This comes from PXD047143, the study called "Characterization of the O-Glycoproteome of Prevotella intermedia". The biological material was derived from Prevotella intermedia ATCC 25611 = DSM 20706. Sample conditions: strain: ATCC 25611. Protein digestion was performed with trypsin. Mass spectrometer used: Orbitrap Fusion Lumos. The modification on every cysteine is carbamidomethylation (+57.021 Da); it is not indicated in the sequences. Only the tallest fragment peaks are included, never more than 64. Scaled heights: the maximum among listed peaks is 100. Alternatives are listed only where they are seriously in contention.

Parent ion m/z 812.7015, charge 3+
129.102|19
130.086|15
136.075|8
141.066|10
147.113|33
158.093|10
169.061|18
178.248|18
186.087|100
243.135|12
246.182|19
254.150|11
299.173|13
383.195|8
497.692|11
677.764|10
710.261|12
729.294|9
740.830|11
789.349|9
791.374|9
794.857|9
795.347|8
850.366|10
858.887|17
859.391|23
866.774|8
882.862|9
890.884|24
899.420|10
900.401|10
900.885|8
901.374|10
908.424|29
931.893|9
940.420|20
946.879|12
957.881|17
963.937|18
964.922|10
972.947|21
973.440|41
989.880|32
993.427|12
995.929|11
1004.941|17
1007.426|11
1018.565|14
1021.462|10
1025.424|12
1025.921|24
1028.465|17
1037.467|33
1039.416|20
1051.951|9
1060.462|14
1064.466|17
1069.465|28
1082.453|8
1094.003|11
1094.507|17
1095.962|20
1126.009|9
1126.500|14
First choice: ANIEEVGAGDM[Oxidation]YNPWYNVLVK and a calcium ion in place of two protons (+37.947 Da), position not fixed by the fragments (40%)
Fragment ions: 129.102 = y1-H2O+ | 130.086 = y1-NH3+ | 136.075 = immonium Y | 147.113 = y1+ | 158.093 = a2+ | 169.061 = b2-NH3+ | 186.087 = b2+ | 246.182 = y2+ | 299.173 = b3+ | 789.349 = y12-H2O++ | 858.887 = y15-CH4SO++ | 859.391 = y15-CH4SO++ isotope | 890.884 = y15++ | 908.424 = y16-CH4SO++ | 940.420 = y16++ | 972.947 = y17-CH4SO++ | 973.440 = y17-CH4SO++ isotope | 995.929 = y17-H2O++ | 1004.941 = y17++ | 1018.565 = y8+ | 1037.467 = y18-CH4SO++ | 1060.462 = y18-H2O++ | 1069.465 = y18++ | 1094.003 = y19-CH4SO++ | 1094.507 = y19-CH4SO++ isotope | 1126.009 = y19++